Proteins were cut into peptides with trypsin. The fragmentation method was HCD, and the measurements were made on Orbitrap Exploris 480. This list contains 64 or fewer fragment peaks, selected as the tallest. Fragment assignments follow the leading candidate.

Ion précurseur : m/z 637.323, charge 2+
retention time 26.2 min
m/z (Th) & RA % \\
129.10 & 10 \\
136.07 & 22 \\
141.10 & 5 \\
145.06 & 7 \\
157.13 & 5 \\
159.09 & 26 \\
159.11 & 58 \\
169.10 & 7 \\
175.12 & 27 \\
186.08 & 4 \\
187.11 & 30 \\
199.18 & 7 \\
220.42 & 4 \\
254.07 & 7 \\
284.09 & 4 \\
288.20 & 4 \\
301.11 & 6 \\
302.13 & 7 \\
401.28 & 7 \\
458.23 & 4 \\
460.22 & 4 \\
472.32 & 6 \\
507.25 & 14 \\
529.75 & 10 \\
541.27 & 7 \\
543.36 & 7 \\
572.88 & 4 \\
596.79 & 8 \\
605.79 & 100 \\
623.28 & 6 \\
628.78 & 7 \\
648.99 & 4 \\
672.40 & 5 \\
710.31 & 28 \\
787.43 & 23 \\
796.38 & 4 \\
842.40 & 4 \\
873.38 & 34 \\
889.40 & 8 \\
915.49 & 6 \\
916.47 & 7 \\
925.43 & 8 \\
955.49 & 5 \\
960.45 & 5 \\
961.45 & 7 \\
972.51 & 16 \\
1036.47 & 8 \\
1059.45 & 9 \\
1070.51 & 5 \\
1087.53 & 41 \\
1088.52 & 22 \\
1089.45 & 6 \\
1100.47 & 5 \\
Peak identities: 175.12 = y(1) | 288.20 = y(2) | 401.28 = y(3) | 472.32 = y(4) | 543.36 = y(5) | 672.40 = y(6) | 787.43 = y(7) | 915.49 = y(8) | 972.51 = y(9) | 1087.53 = y(10) | 187.11 = b(2) | 302.13 = b(3) | 955.49 = y(9)-NH3 | 1070.51 = y(10)-NH3 | 169.10 = b(2)-H2O | 159.11 = a(2) | 186.08 = int(GQ) | 301.11 = int(DGQ)
Rank 1: SVDGQDEAAILR
Est. probability: 99%
Mods: none | Calculated mass: 1272.6310 Da | Bond coverage: 10 of 11 | Neutral mass: 1272.631 Da